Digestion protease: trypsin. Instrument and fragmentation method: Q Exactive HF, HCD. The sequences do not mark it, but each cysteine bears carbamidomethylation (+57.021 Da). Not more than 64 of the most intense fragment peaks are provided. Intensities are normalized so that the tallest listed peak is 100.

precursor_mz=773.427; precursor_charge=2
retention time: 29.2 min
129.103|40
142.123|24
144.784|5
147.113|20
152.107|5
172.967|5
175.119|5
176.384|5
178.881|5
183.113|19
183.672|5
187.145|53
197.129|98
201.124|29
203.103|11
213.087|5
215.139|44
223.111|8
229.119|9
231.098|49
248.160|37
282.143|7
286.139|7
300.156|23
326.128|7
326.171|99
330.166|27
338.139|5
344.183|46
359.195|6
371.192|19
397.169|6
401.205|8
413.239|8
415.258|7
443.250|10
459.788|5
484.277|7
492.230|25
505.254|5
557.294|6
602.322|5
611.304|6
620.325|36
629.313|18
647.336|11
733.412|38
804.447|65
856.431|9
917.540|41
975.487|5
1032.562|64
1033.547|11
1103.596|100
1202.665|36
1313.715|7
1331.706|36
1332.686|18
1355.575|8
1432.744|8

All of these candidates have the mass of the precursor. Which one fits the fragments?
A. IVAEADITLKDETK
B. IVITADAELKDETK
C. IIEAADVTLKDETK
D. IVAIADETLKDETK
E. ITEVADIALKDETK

Selected: E, ITEVADIALKDETK.

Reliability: 0.99
Ion assignments:
129.10 → y1-H2O
147.11 → y1
187.15 → a2
197.13 → b2-H2O
201.12 → internal EV-CO
203.10 → internal TE-CO
213.09 → internal TE-H2O
215.14 → b2
229.12 → internal EV
231.10 → internal TE
248.16 → y2
282.14 → internal EVA-H2O
286.14 → internal VAD
300.16 → internal EVA
326.17 → b3-H2O
330.17 → internal TEV
344.18 → b3
359.20 → y3-H2O
371.19 → internal ADIA
401.21 → internal TEVA
413.24 → internal DIAL
415.26 → a4
443.25 → b4
492.23 → y4
602.32 → y5-H2O
611.30 → b6-H2O
620.33 → y5
629.31 → b6
733.41 → y6
804.45 → y7
917.54 → y8
1032.56 → y9
1103.60 → y10
1202.67 → y11
1331.71 → y12
1432.74 → y13